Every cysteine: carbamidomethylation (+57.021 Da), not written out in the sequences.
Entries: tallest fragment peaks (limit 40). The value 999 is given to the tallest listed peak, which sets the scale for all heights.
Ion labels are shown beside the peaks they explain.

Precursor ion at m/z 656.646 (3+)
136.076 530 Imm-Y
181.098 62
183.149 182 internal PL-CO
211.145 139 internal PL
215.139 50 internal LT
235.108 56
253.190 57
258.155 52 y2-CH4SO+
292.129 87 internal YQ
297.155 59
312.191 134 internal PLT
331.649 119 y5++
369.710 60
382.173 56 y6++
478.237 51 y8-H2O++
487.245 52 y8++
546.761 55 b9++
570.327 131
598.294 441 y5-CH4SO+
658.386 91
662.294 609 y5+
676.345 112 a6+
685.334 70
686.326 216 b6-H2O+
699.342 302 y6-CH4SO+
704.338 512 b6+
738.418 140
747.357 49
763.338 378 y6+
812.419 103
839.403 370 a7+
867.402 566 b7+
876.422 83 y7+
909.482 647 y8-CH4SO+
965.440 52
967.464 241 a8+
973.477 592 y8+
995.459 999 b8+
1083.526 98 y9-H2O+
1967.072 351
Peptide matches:
#1 EGRPTYYQPLTPNEM[+15.9949]R [very likely, 90%]
Mods: oxidation on M15
Molecular formula: C85H130N24O28S
Explained intensity: 86%
Backbone bonds with an ion: 6 of 15
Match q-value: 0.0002
Stretches of unproven order: E1-Y6, P12-R16

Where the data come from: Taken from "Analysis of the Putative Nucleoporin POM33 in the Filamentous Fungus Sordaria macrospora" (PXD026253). The sample analysed here came from Sordaria macrospora. For digestion, trypsin was used. Instrument = Q Exactive HF. Where isotope peaks gave a fragment's charge, it was converted to its singly charged m/z.